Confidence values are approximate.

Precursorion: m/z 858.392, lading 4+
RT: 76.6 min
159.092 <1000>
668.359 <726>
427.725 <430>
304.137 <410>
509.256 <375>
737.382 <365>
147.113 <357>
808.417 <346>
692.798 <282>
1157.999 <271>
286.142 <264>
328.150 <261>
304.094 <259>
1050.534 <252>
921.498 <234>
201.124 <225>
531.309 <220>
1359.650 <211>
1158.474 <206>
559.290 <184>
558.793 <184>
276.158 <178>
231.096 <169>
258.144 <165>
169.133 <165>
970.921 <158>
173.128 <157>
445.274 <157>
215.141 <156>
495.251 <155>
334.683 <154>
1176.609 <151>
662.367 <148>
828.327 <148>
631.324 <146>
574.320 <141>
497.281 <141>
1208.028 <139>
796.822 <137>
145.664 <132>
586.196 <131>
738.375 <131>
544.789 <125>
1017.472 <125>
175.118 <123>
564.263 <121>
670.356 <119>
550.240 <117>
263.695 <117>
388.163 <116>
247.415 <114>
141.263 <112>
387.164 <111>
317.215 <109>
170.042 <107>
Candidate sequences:
1. [+57.0215]-RAFVHWYVGEGMEEGEFSEAREDMAALEK 25%
2. RAFVH[+57.0215]WYVGEGMEEGEFSEAREDMAALEK 10%
The fragments leave the site open.
Measured neutral mass: 3429.539 Da
Assigned peaks (best match):
147.11,y1
159.09,immonium W
258.14,y2-H2O
276.16,y2
286.14,int(VGE)
334.68,b5²⁺
427.73,b6²⁺
509.26,b7²⁺
531.31,b4
558.79,b8²⁺
559.29,b8²⁺+i
662.37,y6
668.36,b5
970.92,y17²⁺
1158.00,y21²⁺
1359.65,b11

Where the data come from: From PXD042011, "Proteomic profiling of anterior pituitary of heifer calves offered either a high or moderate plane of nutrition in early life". This sample is of Bos taurus origin. Conditions of this sample: material: anterior pituitary; time: 21 weeks of age. Enzymatic digestion was performed using trypsin. Acquisition details: instrument Q Exactive HF, fragmentation HCD.